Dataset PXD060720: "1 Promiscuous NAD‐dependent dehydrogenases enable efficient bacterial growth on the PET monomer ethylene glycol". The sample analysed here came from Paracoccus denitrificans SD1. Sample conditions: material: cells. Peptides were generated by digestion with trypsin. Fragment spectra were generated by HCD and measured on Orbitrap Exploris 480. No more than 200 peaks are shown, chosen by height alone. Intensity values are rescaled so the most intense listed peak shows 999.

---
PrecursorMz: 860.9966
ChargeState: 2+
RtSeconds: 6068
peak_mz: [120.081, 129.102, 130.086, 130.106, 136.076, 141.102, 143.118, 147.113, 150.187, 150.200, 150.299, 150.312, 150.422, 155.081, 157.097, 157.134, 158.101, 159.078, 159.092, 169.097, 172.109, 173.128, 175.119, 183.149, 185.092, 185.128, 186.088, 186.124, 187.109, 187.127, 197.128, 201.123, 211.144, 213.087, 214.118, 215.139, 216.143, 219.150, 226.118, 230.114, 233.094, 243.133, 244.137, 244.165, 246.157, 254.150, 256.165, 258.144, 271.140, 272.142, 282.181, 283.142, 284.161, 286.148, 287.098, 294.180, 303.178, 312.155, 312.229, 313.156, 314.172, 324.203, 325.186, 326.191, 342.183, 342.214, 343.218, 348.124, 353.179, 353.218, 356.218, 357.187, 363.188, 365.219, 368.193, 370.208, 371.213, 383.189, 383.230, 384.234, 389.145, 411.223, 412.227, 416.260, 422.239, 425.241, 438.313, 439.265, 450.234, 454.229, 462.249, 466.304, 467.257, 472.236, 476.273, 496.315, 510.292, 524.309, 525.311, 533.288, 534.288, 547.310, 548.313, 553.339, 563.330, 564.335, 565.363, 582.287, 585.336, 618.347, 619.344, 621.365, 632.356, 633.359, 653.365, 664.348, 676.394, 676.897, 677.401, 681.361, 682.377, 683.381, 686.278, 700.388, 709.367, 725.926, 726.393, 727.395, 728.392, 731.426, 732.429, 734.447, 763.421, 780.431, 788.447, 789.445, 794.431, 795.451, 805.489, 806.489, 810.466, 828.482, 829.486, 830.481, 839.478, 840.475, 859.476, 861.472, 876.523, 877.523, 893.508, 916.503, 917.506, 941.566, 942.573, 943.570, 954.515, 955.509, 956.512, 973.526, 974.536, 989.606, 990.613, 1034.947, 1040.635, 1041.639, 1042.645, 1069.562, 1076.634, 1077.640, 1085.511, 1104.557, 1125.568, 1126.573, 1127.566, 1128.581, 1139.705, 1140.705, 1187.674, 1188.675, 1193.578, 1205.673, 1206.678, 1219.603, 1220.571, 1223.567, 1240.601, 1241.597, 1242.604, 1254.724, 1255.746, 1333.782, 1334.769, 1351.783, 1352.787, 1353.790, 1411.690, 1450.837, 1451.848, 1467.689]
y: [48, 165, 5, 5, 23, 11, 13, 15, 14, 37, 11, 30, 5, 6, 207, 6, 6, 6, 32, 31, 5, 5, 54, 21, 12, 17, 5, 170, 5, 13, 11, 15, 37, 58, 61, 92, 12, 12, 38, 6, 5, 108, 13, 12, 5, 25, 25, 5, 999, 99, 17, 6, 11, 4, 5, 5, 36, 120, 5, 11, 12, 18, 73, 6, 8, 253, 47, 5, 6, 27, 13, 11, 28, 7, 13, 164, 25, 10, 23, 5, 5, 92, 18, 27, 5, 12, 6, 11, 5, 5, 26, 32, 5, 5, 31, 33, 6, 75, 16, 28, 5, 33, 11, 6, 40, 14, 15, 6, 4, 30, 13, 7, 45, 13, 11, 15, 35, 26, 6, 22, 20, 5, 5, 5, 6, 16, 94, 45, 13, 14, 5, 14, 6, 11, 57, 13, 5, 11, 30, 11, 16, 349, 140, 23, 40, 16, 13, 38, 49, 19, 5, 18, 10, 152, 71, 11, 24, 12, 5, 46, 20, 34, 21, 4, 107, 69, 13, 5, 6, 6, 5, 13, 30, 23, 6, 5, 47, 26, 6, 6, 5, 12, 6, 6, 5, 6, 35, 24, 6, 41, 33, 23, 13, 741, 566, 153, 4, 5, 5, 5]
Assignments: [(129.102, "a2"), (130.086, "y1-NH3"), (130.106, "a2 iso1"), (147.113, "y1"), (157.097, "b2"), (157.134, "internal-LA-CO"), (158.101, "b2 iso1"), (173.128, "internal-LS-CO"), (183.149, "internal-LP-CO"), (185.092, "internal-PD-CO"), (185.128, "internal-LA"), (186.124, "internal-VN-CO"), (187.127, "internal-VN-CO iso1"), (197.128, "internal-VP"), (201.123, "internal-LS"), (211.144, "internal-LP"), (213.087, "internal-PD"), (214.118, "internal-VN"), (256.165, "internal-LAA"), (258.144, "y2-H2O"), (271.140, "b3"), (272.142, "b3 iso1"), (282.181, "internal-PLA"), (312.155, "internal-VPD"), (312.229, "internal-VVL"), (313.156, "internal-VPD iso1"), (314.172, "internal-DVV"), (342.214, "a4"), (343.218, "a4 iso1"), (353.179, "b4-NH3"), (353.218, "internal-PLAA"), (363.188, "y3"), (370.208, "b4"), (371.213, "b4 iso1"), (411.223, "internal-VPDV"), (412.227, "internal-VPDV iso1"), (439.265, "a5"), (450.234, "b5-NH3"), (466.304, "internal-PLAAL"), (467.257, "b5"), (476.273, "y4"), (524.309, "internal-PDVVL"), (525.311, "internal-PDVVL iso1"), (547.310, "y5"), (548.313, "y5 iso1"), (553.339, "internal-PLAALS"), (582.287, "b6"), (618.347, "y6"), (621.365, "internal-PDVVLP"), (653.365, "a7"), (676.394, "y13^2"), (676.897, "y13^2 iso1"), (677.401, "y13^2 iso2"), (681.361, "b7"), (725.926, "y14^2"), (731.426, "y7"), (732.429, "y7 iso1"), (780.431, "b8"), (810.466, "y8-H2O"), (828.482, "y8"), (829.486, "y8 iso1"), (893.508, "b9"), (941.566, "y9"), (942.573, "y9 iso1"), (943.570, "y9 iso2"), (973.526, "b10-NH3"), (974.536, "b10-NH3 iso1"), (1040.635, "y10"), (1041.639, "y10 iso1"), (1042.645, "y10 iso2"), (1139.705, "y11"), (1140.705, "y11 iso1"), (1254.724, "y12"), (1333.782, "y13-H2O"), (1351.783, "y13"), (1352.787, "y13 iso1"), (1353.790, "y13 iso2")]
Top candidate: GVNVPDVVLPLAALSEK (prob. 0.99)
Error: +0.9 ppm
Matched intensity: 72%
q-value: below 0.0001
Source protein: Pyruvate kinase (Pden_2276, A1B4C4)
Protein positions: 158-174
Observed mass: 1719.979 Da